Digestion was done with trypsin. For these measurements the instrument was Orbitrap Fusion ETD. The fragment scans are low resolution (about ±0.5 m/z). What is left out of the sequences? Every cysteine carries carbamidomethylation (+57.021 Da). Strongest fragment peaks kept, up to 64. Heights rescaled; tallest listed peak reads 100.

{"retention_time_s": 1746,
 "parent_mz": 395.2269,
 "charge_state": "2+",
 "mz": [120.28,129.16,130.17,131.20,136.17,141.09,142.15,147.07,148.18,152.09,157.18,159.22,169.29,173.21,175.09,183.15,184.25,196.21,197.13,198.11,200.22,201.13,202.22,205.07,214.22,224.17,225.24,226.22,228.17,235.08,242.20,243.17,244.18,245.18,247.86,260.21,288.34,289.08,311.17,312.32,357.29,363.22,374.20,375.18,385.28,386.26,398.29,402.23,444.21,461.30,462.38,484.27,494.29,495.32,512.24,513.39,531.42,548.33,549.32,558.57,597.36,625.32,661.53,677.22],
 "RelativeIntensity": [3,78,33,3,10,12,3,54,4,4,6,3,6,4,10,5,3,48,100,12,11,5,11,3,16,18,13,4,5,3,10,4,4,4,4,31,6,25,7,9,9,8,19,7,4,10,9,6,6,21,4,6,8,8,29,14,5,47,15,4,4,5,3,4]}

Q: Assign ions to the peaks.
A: y1 at 147.07; y2 at 260.21; y3 at 374.20; y4 at 461.30; y5 at 548.33; b2 at 242.20; y1-H2O at 129.16; y3-NH3 at 357.29; y4-NH3 at 444.21; b2-H2O at 224.17; b3-H2O at 311.17; b4-H2O at 398.29; b5-H2O at 512.24; b6-H2O at 625.32; a2 at 214.22; precursor-H2O++ at 386.26; y3 isotope at 375.18; y4 isotope at 462.38; y5 isotope at 549.32

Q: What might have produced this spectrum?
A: QISSNIK [confident, 99%]